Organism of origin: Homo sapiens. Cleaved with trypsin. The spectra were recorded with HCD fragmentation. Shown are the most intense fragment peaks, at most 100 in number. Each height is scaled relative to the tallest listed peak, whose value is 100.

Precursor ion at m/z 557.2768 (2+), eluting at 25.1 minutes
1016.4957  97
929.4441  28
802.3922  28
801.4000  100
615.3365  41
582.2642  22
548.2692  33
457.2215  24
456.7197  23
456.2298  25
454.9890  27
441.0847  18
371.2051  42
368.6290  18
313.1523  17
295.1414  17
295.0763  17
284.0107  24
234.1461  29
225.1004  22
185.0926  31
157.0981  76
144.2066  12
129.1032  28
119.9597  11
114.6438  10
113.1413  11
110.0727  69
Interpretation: PSQADMLHSK (confidence 99%)
Theoretical neutral mass: 1112.5284 Da
Share of listed intensity explained: 78%
Fragment annotation: 801.4000 is y7; 1016.4957 is y9; 157.0981 is a2; 110.0727 is H immonium; 371.2051 is y3; 615.3365 is y5; 548.2692 is prec-H2O 2+; 185.0926 is b2; 234.1461 is y2; 129.1032 is y1-H2O; 929.4441 is y8; 456.2298 is y8-H2O 2+; 457.2215 is y8-NH3 2+ iso1; 456.7197 is y8-NH3 2+; 225.1004 is int(HS); 295.1414 is b3-H2O; 313.1523 is b3